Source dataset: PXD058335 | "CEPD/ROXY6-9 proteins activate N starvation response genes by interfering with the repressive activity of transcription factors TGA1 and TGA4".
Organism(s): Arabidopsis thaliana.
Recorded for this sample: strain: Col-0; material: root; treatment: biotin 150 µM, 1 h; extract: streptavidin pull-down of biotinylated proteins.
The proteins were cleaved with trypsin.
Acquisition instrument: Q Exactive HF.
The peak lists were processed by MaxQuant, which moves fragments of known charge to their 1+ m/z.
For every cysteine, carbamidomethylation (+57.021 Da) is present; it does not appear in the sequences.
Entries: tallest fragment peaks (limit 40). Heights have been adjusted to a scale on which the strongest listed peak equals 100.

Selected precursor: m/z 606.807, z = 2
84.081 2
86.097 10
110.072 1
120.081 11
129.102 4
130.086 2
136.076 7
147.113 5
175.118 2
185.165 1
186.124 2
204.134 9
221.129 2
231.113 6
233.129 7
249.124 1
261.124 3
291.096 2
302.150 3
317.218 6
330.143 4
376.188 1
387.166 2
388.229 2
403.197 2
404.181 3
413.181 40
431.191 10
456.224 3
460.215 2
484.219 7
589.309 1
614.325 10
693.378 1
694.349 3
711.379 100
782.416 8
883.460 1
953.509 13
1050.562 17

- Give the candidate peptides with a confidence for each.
  [-17.0265]-QAFTAPPENVR
Confidence: probable

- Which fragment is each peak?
  120.081 -> F immonium, 175.118 -> y1, 221.129 -> internal FT-CO, 231.113 -> internal FT-H2O, 249.124 -> internal FT, 302.150 -> a3, 330.143 -> b3, 388.229 -> y3, 403.197 -> a4, 413.181 -> b4-H2O, 431.191 -> b4, 484.219 -> b5-H2O, 614.325 -> y5, 694.349 -> y6-NH3, 711.379 -> y6, 782.416 -> y7, 883.460 -> y8

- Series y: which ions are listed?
  y1, y3, y5, y6, y7 and y8.

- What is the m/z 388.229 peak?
  m/z 388.229 is assigned as y3, that is, the last 3 residues (NVR), charge 1+.